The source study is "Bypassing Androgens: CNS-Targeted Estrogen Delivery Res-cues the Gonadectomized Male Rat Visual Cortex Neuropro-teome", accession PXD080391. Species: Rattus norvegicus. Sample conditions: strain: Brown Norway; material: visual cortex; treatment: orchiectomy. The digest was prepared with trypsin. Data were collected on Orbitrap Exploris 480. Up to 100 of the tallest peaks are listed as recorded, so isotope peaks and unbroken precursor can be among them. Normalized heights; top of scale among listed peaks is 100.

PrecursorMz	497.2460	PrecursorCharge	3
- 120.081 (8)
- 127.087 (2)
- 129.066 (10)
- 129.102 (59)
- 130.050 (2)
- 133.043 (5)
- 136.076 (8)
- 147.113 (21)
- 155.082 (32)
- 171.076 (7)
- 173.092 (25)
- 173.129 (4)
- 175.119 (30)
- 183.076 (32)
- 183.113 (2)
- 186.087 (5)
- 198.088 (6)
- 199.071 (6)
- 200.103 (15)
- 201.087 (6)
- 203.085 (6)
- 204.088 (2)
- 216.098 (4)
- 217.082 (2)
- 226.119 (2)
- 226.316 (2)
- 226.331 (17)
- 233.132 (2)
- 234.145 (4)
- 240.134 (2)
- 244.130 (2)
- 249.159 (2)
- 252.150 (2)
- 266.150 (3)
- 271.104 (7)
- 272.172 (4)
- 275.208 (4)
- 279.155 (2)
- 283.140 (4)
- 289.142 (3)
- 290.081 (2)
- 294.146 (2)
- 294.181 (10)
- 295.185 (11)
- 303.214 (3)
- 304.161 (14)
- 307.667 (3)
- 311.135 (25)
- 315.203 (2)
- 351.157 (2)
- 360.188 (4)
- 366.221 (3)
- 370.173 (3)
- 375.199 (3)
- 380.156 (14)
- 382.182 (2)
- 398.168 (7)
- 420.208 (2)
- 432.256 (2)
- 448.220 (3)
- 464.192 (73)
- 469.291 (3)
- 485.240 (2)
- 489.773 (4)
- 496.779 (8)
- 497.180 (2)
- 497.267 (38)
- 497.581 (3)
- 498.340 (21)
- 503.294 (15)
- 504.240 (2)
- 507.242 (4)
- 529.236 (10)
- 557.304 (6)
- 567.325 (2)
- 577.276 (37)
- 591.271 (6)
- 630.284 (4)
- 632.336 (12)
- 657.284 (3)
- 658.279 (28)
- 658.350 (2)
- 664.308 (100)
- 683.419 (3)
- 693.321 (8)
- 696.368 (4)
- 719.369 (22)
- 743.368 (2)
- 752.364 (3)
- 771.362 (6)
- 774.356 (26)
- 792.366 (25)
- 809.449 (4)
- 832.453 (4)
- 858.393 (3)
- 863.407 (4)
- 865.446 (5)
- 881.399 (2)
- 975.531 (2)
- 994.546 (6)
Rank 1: ERNEELSEAERK (confident, 99%)
Chemical formula: C59H100N20O25; Theoretical neutral mass: 1488.7168 Da; Precursor mass error: -0.5 ppm; Intensity explained: 20%; Bond coverage: 8 of 11; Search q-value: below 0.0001; Organism: Rattus norvegicus
Explained peaks: 129.102: y1-18 | 147.113: y1 | 252.150: y4^2+ | 303.214: y2 | 307.667: y5-18^2+ | 360.188: y6^2+ | 382.182: b3-18 | 432.256: y3 | 503.294: y4 | 529.236: b4 | 630.284: a5 | 632.336: y5 | 658.279: b5 | 719.369: y6 | 743.368: a6 | 771.362: b6 | 832.453: y7 | 858.393: b7
Looks chimeric with: EAQSIC[Carbamidomethyl]ER (2+), giving 175.119: y1 | 201.087: b2 | 304.161: y2 | 464.192: y3 | 577.276: y4 | 664.308: y5 | 792.366: y6 | 863.407: y7